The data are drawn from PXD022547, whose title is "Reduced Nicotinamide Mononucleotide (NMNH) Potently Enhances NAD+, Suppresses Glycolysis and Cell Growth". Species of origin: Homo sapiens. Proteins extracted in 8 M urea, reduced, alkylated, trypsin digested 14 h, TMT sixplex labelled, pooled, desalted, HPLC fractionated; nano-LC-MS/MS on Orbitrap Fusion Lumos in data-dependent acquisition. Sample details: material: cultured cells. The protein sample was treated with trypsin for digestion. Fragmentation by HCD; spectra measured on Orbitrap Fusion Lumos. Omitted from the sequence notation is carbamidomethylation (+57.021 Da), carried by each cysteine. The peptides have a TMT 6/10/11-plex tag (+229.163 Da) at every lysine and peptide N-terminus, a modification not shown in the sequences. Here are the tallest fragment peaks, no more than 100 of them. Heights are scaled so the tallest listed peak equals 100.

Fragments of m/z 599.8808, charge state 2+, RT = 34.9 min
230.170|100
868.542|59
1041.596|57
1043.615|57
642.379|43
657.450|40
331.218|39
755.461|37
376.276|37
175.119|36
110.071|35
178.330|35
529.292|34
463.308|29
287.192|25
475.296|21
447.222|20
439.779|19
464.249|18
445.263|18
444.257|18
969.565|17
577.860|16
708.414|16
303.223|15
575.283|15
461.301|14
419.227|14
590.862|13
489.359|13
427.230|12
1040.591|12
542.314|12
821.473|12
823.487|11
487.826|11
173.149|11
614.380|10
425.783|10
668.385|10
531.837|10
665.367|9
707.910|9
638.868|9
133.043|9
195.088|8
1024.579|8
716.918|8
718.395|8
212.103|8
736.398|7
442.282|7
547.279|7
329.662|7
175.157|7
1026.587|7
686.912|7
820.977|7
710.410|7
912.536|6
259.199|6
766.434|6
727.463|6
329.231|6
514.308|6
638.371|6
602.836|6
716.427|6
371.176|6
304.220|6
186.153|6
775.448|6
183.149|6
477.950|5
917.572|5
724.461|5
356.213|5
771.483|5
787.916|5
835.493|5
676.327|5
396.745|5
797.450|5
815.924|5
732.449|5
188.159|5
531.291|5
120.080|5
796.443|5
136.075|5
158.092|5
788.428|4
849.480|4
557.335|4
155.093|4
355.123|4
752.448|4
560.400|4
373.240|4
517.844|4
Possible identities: {"TPNPALK": "98%"}
Mods: only the fixed ones; Error: -1.4 ppm; Matched intensity: 25%; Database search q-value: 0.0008; Protein: Chondroitin sulfate proteoglycan 4 (CSPG4, Q6UVK1); Position in protein: 2310-2316; Species: Homo sapiens; Neutral mass: 1197.747 Da; Residues whose order the peaks leave open: P2-N3
Peaks accounted for: y1 (376.276) | y2 (489.359) | y3 (560.400) | y4 (657.450) | y4++ (329.231) | y6 (868.542) | b1 (331.218) | b3 (542.314) | b5 (710.410) | b6 (823.487) | a1 (303.223) | tag ion (230.170)